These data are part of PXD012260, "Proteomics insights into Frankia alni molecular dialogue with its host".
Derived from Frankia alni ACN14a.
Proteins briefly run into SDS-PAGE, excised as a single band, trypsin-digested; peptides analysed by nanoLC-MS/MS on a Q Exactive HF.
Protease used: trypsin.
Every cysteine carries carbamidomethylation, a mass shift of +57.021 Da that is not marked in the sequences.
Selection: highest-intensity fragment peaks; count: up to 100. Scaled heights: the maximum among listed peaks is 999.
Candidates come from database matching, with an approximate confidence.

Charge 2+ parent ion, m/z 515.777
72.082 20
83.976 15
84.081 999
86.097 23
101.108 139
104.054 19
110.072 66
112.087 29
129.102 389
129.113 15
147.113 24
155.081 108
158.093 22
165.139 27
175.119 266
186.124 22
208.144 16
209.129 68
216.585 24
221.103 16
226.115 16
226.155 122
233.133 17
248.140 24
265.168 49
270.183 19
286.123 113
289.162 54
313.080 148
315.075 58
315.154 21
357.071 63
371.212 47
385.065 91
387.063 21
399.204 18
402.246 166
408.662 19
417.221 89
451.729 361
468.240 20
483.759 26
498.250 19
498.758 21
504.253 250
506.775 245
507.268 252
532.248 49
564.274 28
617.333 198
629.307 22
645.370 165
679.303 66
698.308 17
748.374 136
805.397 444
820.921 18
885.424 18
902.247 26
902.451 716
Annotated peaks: 175.119: y1, 417.221: y4, 504.253: y5, 617.333: y6, 748.374: y7, 805.397: y8, 902.451: y9, 451.729: y9²⁺, 226.155: b2, 158.093: y1-NH3, 885.424: y9-NH3, 208.144: b2-H2O, 209.129: b2-NH3, 265.168: b3-H2O, 101.108: a1, 506.775: parent-H2O²⁺, 507.268: parent-NH3²⁺, 155.081: int. PG, 286.123: int. PGM, 399.204: int. PGML, 84.081: Imm-K-NH3, 86.097: Imm-L/I, 104.054: Imm-M, 112.087: Imm-R-NH3, 129.113: Imm-R
Likeliest peptide: KPGMLSGGQR
Confidence: high, 99%
Share of listed intensity explained: 72% | Cleavages seen: 7 of 9 | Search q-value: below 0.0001 | From protein: Sugar transport protein (ABC superfamily, atp_bind) (N-terminal) putative phenotypic repressor of mal operon (C-terminal) (FRAAL3762, Q0RJA7) | Location: 131-140 | Measured neutral mass: 1029.539 Da